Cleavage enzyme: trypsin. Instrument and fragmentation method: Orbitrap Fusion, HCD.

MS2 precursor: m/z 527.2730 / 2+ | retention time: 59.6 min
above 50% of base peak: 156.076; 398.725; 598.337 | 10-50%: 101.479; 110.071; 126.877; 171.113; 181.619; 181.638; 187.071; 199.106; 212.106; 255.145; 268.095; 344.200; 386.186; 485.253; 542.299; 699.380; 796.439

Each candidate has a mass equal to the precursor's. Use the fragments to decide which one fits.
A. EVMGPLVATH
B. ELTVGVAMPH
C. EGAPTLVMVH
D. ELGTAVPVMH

Candidate C. Matched b and y ions: 1 for A, 1 for B, 9 for C and 2 for D.

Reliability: very strong
Fragment matches: 398.725 is y7++ | 156.076 is y1 | 598.337 is y5 | 386.186 is y3 | 255.145 is y2 | 796.439 is y7 | 485.253 is y4 | 110.071 is imm(H) | 187.071 is b2 | 699.380 is y6 | 199.106 is PT internal | 171.113 is PT-CO internal | 542.299 is PTLVM internal | 344.200 is LVM internal